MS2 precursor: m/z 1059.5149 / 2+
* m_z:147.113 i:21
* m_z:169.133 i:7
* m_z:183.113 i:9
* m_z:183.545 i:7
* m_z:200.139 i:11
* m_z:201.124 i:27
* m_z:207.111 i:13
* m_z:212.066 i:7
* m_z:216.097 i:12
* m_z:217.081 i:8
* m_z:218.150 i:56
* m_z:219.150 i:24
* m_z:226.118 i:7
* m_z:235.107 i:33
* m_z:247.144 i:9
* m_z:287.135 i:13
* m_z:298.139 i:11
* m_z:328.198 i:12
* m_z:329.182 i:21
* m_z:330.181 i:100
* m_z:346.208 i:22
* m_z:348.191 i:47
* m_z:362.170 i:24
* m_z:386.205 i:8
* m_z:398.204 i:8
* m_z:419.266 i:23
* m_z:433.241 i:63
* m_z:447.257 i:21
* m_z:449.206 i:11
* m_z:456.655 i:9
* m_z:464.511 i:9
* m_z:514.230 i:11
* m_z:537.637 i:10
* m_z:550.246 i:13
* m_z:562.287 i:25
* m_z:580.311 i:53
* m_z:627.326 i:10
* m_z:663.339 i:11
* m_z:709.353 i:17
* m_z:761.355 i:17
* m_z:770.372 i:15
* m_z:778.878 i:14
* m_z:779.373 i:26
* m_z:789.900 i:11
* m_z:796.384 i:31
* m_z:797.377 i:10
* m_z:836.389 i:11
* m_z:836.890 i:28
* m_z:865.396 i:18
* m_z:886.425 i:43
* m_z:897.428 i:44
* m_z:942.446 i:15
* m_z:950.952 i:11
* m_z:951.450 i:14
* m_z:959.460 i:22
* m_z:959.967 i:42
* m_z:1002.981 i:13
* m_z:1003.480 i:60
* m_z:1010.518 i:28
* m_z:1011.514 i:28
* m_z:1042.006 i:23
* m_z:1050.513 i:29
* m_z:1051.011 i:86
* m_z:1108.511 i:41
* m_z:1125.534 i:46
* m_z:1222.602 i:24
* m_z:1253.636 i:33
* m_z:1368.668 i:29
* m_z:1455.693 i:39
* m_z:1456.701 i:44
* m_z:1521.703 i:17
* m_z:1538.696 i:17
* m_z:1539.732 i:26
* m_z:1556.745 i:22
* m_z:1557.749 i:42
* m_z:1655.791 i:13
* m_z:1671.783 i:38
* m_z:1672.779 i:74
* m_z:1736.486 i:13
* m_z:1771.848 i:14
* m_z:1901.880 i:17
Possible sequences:
1. ISFVDTSDKDITSEFSQAK	99%
Mods: none
Formula: C92H144N22O35
Precursor mass error: -0.6 ppm
Intensity explained: 79%
Bonds covered: 18 of 18
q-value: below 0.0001
From protein: LOW QUALITY PROTEIN: apolipophorins-like (LOC103505251, A0A3Q0IJI9)
Order not fixed by the main ion series: none
Identified fragments: 147.11 = y1, 183.11 = b2-H2O, 200.14 = y2-H2O, 201.12 = b2, 207.11 = int SF-CO, 216.10 = int SQ, 217.08 = int DT, 218.15 = y2, 219.15 = int FV-CO, 235.11 = int SF, 247.14 = int FV, 287.14 = int SQA, 328.20 = y3-H2O, 329.18 = y3-NH3, 330.18 = b3-H2O, 346.21 = y3, 348.19 = b3, 362.17 = int FVD, 419.27 = a4, 433.24 = y4, 447.26 = b4, 449.21 = int SFVD, 562.29 = b5, 580.31 = y5, 627.33 = y11++, 663.34 = b6, 709.35 = y6, 761.36 = b14-NH3++, 770.37 = y14-NH3++, 778.88 = y14++, 779.37 = y14++ 13C, 796.38 = y7, 836.39 = y15++, 865.40 = b8, 897.43 = y8, 942.45 = b17-NH3++, 950.95 = b17++, 951.45 = b17++ 13C, 959.46 = y17++, 959.97 = y17++ 13C, 1002.98 = y18++, 1010.52 = y9, 1011.51 = y9 13C, 1050.51 = p-H2O++, 1051.01 = p-NH3++, 1108.51 = b10, 1125.53 = y10, 1253.64 = y11, 1368.67 = y12, 1455.69 = y13, 1456.70 = y13 13C, 1521.70 = b14-NH3, 1539.73 = y14-NH3, 1556.75 = y14, 1671.78 = y15, 1672.78 = y15 13C

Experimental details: Species sampled: Diaphorina citri. Digestion of the proteins employed trypsin. What were the spectra measured on? Q Exactive.